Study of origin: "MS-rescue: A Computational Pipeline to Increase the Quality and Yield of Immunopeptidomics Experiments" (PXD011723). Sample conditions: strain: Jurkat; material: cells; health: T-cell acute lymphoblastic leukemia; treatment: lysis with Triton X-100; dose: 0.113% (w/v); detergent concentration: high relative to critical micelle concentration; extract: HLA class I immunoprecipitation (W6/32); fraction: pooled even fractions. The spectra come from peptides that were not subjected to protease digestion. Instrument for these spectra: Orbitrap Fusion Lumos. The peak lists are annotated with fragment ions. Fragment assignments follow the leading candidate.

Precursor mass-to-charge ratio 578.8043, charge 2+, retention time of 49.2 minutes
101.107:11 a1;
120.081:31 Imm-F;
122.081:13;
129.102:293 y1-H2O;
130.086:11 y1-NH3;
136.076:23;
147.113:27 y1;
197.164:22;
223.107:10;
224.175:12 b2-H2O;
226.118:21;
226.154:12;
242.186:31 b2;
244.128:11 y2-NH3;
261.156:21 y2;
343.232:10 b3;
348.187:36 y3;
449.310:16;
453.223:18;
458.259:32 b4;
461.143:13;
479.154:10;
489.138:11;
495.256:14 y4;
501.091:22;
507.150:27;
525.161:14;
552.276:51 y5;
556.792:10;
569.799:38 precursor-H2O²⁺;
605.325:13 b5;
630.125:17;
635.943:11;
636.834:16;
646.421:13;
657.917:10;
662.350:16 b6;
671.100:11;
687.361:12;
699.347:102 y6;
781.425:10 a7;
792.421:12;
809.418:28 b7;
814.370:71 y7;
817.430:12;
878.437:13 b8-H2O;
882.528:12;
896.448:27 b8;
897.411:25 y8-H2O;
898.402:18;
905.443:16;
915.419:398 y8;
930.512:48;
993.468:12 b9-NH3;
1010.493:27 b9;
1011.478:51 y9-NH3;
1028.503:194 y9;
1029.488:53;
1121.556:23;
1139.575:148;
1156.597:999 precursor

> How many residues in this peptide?
Length: 10 residues.

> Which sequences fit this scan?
{"KLTDFGFSNK": "99%"}

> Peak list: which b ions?
b2, b3, b4, b5, b6, b7, b8 and b9.